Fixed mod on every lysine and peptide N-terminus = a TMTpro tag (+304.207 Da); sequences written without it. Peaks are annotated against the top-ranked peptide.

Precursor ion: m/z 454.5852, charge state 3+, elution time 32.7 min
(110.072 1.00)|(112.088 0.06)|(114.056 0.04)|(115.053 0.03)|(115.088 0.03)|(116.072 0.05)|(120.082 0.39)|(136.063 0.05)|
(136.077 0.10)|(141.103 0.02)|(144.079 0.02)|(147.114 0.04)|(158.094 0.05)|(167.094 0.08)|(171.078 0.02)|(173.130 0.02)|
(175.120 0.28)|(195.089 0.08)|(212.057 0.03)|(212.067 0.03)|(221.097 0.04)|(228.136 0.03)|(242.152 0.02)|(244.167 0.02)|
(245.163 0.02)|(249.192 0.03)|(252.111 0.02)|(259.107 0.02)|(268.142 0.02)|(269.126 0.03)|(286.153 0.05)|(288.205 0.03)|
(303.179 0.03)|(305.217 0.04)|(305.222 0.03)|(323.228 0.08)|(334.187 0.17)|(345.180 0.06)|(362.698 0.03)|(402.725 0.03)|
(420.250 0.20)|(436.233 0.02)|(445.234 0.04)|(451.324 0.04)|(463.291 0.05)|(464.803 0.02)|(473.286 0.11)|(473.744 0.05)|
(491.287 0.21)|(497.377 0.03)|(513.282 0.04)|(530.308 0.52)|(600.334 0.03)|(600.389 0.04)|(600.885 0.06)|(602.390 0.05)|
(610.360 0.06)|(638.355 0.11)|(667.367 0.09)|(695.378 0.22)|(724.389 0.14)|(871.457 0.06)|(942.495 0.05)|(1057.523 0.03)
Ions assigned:
175.12: y1 +R
303.18: y2 +Q
473.29: y4 +GL
530.31: y5 +G
667.37: y6 +H
334.19: y6 2+
724.39: y7 +G
362.70: y7 2+
871.46: y8 +F
436.23: y8 2+
942.50: y9 +A
491.29: b2 +DA
638.36: b3 +F
695.38: b4 +G
445.23: b6 2+ +HG
473.74: b7 2+ +G
158.09: y1-NH3
286.15: y2-NH3
513.28: y5-NH3
463.29: a2
610.36: a3
167.09: internal-GH-CO
195.09: internal-GH
228.14: internal-GGL
242.15: internal-LQ
252.11: internal-GHG
110.07: Imm-H
112.09: Imm-R-NH3
120.08: Imm-F
305.22: intact tag
Hits:
#1 DAFGHGGLQR	99%
Modified residues: only the fixed ones
Formula: C53[13C]7H93N17[15N]2O17
Precursor error: +12.1 ppm
Matched intensity: 75%
Backbone bonds with an ion: 9 of 9
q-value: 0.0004
From protein: Protein ELFN1 (Elfn1, Q8C8T7)
Position in protein: 617-626

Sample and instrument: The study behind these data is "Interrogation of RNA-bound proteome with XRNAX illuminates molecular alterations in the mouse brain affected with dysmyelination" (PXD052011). In terms of species, the sample is from Mus musculus. Conditions of this sample: material: whole brain. Proteolysis: trypsin. The mass spectrometer used was Q Exactive HF-X, with HCD as the fragmentation method.